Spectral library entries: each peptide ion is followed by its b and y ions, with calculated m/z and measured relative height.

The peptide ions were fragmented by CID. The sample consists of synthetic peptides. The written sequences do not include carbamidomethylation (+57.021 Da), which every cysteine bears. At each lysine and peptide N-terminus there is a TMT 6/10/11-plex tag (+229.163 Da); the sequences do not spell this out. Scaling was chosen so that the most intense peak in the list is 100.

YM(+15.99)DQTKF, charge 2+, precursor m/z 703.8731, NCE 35
393.234 <14.00%> "b1"
523.344 <12.00%> "y2"
540.269 <4.00%> "b2"
621.334 <42.99%> "b6^2"
624.392 <10.00%> "y3"
655.296 <68.99%> "b3"
752.450 <100.00%> "y4"
783.354 <4.00%> "b4"
867.477 <11.00%> "y5"
884.402 <4.00%> "b5"
1014.513 <7.00%> "y6"

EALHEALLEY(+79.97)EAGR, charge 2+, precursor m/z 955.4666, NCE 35
303.178 <9.00%> "y3"
359.213 <27.00%> "b1"
430.250 <49.00%> "b2"
432.220 <11.00%> "y4"
459.192 <7.00%> "y7^2"
497.282 <14.00%> "b7^2"
515.734 <18.99%> "y8^2"
543.334 <52.00%> "b3"
553.824 <1.00%> "b8^2"
615.774 <4.00%> "y10^2"
618.345 <14.00%> "b9^2"
675.250 <56.01%> "y5"
680.393 <49.00%> "b4"
684.303 <11.00%> "y11^2"
739.860 <7.00%> "b10^2"
740.845 <13.00%> "y12^2"
776.364 <22.00%> "y13^2"
804.292 <35.01%> "y6"
809.435 <60.99%> "b5"
839.900 <8.00%> "b12^2"
868.411 <15.00%> "b13^2"
880.473 <81.01%> "b6"
917.376 <100.00%> "y7"
993.557 <50.98%> "b7"
1030.460 <46.00%> "y8"
1101.498 <71.00%> "y9"
1106.641 <27.00%> "b8"
1230.540 <18.99%> "y10"
1235.683 <30.00%> "b9"
1367.599 <50.98%> "y11"
1478.713 <8.00%> "b10"
1480.683 <16.00%> "y12"
1551.720 <21.00%> "y13"
1607.756 <14.00%> "b11"
1678.793 <9.00%> "b12"
1735.814 <10.00%> "b13"

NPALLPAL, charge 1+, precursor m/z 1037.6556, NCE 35
344.213 <7.00%> "b1"
441.266 <2.00%> "b2"
512.303 <16.00%> "b3"
597.397 <6.00%> "y6"
625.387 <60.99%> "b4"
694.450 <6.00%> "y7"
738.471 <100.00%> "b5"
835.524 <2.00%> "b6"
906.561 <9.00%> "b7"

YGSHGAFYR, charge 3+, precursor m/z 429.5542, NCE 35
175.119 <4.00%> "y1"
307.158 <2.00%> "y5^2"
337.677 <3.00%> "b4^2"
338.182 <50.00%> "y2"
366.187 <36.01%> "b5^2"
375.688 <21.00%> "y6^2"
393.234 <8.00%> "b1"
401.706 <18.99%> "b6^2"
419.204 <3.00%> "y7^2"
447.714 <2.00%> "y8^2"
450.255 <11.00%> "b2"
475.240 <13.00%> "b7^2"
485.251 <24.00%> "y3"
537.287 <50.98%> "b3"
556.288 <27.00%> "y4"
613.309 <100.00%> "y5"
674.346 <1.00%> "b4"

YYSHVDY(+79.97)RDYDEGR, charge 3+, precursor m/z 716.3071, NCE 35
232.140 <8.00%> "y2"
361.183 <29.00%> "y3"
377.654 <3.00%> "y6^2"
390.698 <3.00%> "b4^2"
393.234 <3.00%> "b1"
440.232 <1.00%> "b5^2"
455.704 <2.00%> "y7^2"
476.210 <2.00%> "y4"
497.745 <7.00%> "b6^2"
556.297 <5.00%> "b2"
577.219 <83.98%> "y8^2"
619.260 <3.00%> "b7^2"
634.733 <2.00%> "y9^2"
639.273 <18.01%> "y5"
643.329 <7.00%> "b3"
684.267 <100.00%> "y10^2"
697.311 <10.00%> "b8^2"
752.796 <3.00%> "y11^2"
754.300 <16.00%> "y6"
780.388 <5.00%> "b4"
796.312 <4.00%> "y12^2"
836.356 <6.00%> "b10^2"
877.844 <6.00%> "y13^2"
879.456 <5.00%> "b5"
893.869 <87.99%> "b11^2"
910.401 <2.00%> "y7"
958.391 <27.00%> "b12^2"
986.901 <4.00%> "b13^2"
994.483 <42.99%> "b6"
1153.431 <1.00%> "y8"

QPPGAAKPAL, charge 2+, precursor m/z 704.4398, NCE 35
300.192 <2.00%> "y3"
358.229 <54.00%> "b1"
455.282 <3.00%> "b2"
477.303 <8.00%> "y8^2"
525.829 <93.02%> "y9^2"
554.848 <37.99%> "b7^2"
638.893 <13.00%> "b9^2"
657.450 <4.00%> "y4"
680.393 <2.00%> "b5"
728.487 <3.00%> "y5"
751.430 <15.00%> "b6"
799.524 <2.00%> "y6"
856.545 <8.00%> "y7"
953.598 <12.00%> "y8"
1050.651 <100.00%> "y9"
1108.688 <2.00%> "b7"

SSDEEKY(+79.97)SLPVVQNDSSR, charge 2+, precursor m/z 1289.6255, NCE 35
464.210 <2.00%> "y4"
501.254 <4.00%> "y9^2"
519.261 <39.99%> "b3"
557.796 <1.00%> "y10^2"
578.253 <5.00%> "y5"
648.304 <9.00%> "b4"
706.311 <12.00%> "y6"
777.346 <13.00%> "b5"
789.379 <1.00%> "b9^2"
805.380 <25.00%> "y7"
837.905 <2.00%> "b10^2"
887.439 <3.00%> "b11^2"
901.456 <4.00%> "y13^2"
904.448 <2.00%> "y8"
936.973 <1.00%> "b12^2"
965.977 <3.00%> "y14^2"
1001.501 <100.00%> "y9"
1030.499 <11.00%> "y15^2"
1058.024 <2.00%> "b14^2"
1088.012 <5.00%> "y16^2"
1114.585 <15.00%> "y10"
1115.538 <7.00%> "b15^2"
1131.528 <14.00%> "y17^2"
1134.604 <18.01%> "b6"
1159.054 <2.00%> "b16^2"
1201.617 <27.00%> "y11"
1202.570 <18.99%> "b17^2"
1377.634 <8.00%> "b7"
1444.647 <6.00%> "y12"
1464.666 <6.00%> "b8"
1577.750 <36.01%> "b9"
1674.803 <2.00%> "b10"
1773.871 <17.00%> "b11"
1801.905 <7.00%> "y13"
1872.940 <13.00%> "b12"
1930.947 <2.00%> "y14"

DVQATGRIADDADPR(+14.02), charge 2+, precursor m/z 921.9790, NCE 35
286.187 <30.00%> "y2"
345.197 <1.00%> "b1"
472.251 <2.00%> "y4"
572.324 <1.00%> "b3"
587.278 <7.00%> "y5"
749.884 <9.00%> "y14^2"
779.389 <3.00%> "b13^2"
801.430 <1.00%> "b6"
827.915 <2.00%> "b14^2"
886.427 <2.00%> "y8"
1256.680 <18.01%> "b10"
1271.634 <8.00%> "y12"
1371.707 <12.00%> "b11"
1498.761 <1.00%> "y14"
1557.771 <100.00%> "b13"

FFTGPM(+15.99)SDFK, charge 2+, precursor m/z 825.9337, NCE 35
377.239 <22.22%> "b1"
523.344 <100.00%> "y2"
524.307 <33.33%> "b2"
625.355 <22.22%> "b3"
682.376 <11.11%> "b4"
1026.513 <22.22%> "y7"
1127.560 <22.22%> "y8"
1128.523 <55.57%> "b8"
1274.629 <11.11%> "y9"

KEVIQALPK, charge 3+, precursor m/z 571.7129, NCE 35
237.168 <4.00%> "y2^2"
358.739 <22.00%> "b2^2"
376.276 <9.00%> "y1"
408.273 <24.00%> "b3^2"
464.815 <24.00%> "b4^2"
473.328 <100.00%> "y2"
528.845 <79.00%> "b5^2"
564.363 <60.99%> "b6^2"
586.413 <8.00%> "y3"
587.428 <5.00%> "b1"
620.905 <99.02%> "b7^2"
657.450 <14.00%> "y4"
716.471 <1.00%> "b2"
785.508 <7.00%> "y5"
815.539 <3.00%> "b3"
898.592 <4.00%> "y6"
928.623 <4.00%> "b4"
1056.682 <2.00%> "b5"
1127.719 <2.00%> "b6"
1240.803 <3.00%> "b7"

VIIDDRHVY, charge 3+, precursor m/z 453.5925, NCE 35
182.081 <15.00%> "y1"
281.150 <11.00%> "y2"
287.658 <8.00%> "y4^2"
329.239 <2.00%> "b1"
345.172 <100.00%> "y5^2"
402.685 <3.00%> "y6^2"
418.208 <2.00%> "y3"
442.323 <9.00%> "b2"
471.285 <6.00%> "b6^2"
539.814 <98.00%> "b7^2"
555.407 <2.00%> "b3"
574.310 <1.00%> "y4"
589.348 <34.01%> "b8^2"
670.434 <62.01%> "b4"
689.337 <2.00%> "y5"
785.461 <4.00%> "b5"
804.363 <3.00%> "y6"

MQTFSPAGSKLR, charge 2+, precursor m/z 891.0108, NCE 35
361.211 <29.00%> "b1"
479.306 <2.00%> "y7^2"
489.269 <41.99%> "b2"
522.822 <4.00%> "y8^2"
590.317 <38.99%> "b3"
596.356 <2.00%> "y9^2"
645.461 <7.00%> "y3"
646.880 <6.00%> "y10^2"
710.909 <14.00%> "y11^2"
732.493 <5.00%> "y4"
737.385 <50.98%> "b4"
747.413 <16.00%> "b10^2"
789.514 <20.00%> "y5"
803.955 <26.00%> "b11^2"
824.417 <66.02%> "b5"
860.552 <28.00%> "y6"
957.604 <100.00%> "y7"
992.507 <10.00%> "b7"
1044.636 <68.02%> "y8"
1049.529 <3.00%> "b8"
1136.561 <3.00%> "b9"
1191.705 <41.99%> "y9"
1292.752 <45.00%> "y10"
1420.811 <38.99%> "y11"
1493.819 <5.00%> "b10"
1606.903 <20.00%> "b11"